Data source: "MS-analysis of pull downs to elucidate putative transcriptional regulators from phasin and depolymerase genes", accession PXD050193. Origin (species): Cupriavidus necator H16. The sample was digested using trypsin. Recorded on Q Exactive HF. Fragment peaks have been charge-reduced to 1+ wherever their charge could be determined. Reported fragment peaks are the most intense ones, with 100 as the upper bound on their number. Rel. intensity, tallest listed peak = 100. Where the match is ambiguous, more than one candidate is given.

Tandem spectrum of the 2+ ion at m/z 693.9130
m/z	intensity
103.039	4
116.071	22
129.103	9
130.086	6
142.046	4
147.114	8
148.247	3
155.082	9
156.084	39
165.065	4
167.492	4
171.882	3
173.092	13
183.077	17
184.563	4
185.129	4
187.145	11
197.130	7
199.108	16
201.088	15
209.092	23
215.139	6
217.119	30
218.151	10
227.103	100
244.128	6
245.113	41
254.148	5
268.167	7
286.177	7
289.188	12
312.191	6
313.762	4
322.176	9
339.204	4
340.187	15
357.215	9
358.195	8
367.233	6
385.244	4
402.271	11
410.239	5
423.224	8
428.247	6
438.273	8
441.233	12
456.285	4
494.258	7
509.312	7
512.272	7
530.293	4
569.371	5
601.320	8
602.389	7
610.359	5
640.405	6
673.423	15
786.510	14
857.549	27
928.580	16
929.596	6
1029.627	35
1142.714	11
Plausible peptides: {"[+42.0106]-TTLTAAIATVLAAK": "strong"}
Formula: C62H111N15O20
Monoisotopic mass: 1385.8130 Da
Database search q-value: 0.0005
Protein match: Elongation factor Tu (tuf1, Q0K5Z9)
Protein positions: 26-39
Organism: Cupriavidus necator
Measured neutral mass: 1385.811 Da
Residues whose order the peaks leave open: T1-T2, T9-V10
Labelled peaks: 116.071 a1+, 129.103 y1-H2O+, 130.086 y1-NH3+, 147.114 y1+, 155.082 int. TA-H2O, 173.092 int. TA, 185.129 int. AI, 187.145 int. TL-CO, 197.130 int. TL-H2O, 215.139 int. TL, 217.119 a2+, 218.151 y2+, 227.103 b2-H2O+, 244.128 int. TAA, 245.113 b2+, 268.167 int. LTA-H2O, 286.177 int. LTA, 289.188 y3+, 340.187 b3-H2O+, 357.215 int. LTAA, 358.195 b3+, 385.244 y4-NH3+, 402.271 y4+, 441.233 b4-H2O+, 456.285 y10-NH3++, 512.272 b5-H2O+, 601.320 b6+, 602.389 y6+, 673.423 y7+, 786.510 y8+, 857.549 y9+, 928.580 y10+, 1029.627 y11+, 1142.714 y12+